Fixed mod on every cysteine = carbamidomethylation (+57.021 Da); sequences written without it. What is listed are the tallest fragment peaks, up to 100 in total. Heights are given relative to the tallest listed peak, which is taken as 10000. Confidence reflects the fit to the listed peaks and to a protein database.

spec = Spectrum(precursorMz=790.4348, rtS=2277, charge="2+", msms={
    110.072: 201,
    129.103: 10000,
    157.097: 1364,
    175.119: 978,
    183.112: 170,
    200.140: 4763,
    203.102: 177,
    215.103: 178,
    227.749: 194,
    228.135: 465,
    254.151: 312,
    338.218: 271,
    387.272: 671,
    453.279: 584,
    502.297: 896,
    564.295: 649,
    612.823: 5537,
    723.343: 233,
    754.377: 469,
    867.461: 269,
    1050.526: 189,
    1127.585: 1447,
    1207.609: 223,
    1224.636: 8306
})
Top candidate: GVAKPPYLHDDVIR
How sure: very strong
Calculated monoisotopic mass: 1578.8518 Da; Precursor error: +2.0 ppm; Share of listed intensity explained: 97%; Bonds covered: 9 of 13; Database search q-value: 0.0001; Organism: Myxococcus xanthus; Observed mass: 1578.855 Da; Order not shown by the fragments: G1-V2, P6-Y7, H9-D10, V12-I13
Labelled peaks:
- immonium H, 110.07
- a2, 129.10
- b2, 157.10
- y1, 175.12
- a3, 200.14
- int. DV, 215.10
- b3, 228.14
- b4-18, 338.22
- y3, 387.27
- b5, 453.28
- y4, 502.30
- y9(2+), 564.30
- y10(2+), 612.82
- int. PPYLHD, 723.34
- y6, 754.38
- y7, 867.46
- y9, 1127.59
- y10-17, 1207.61
- y10, 1224.64

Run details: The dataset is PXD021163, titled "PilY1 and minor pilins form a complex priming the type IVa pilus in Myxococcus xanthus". This sample is of Myxococcus xanthus DK 1622 origin. Sample details: strain: DK1622 derivative. Digestion protease: trypsin. Data acquired on Q Exactive.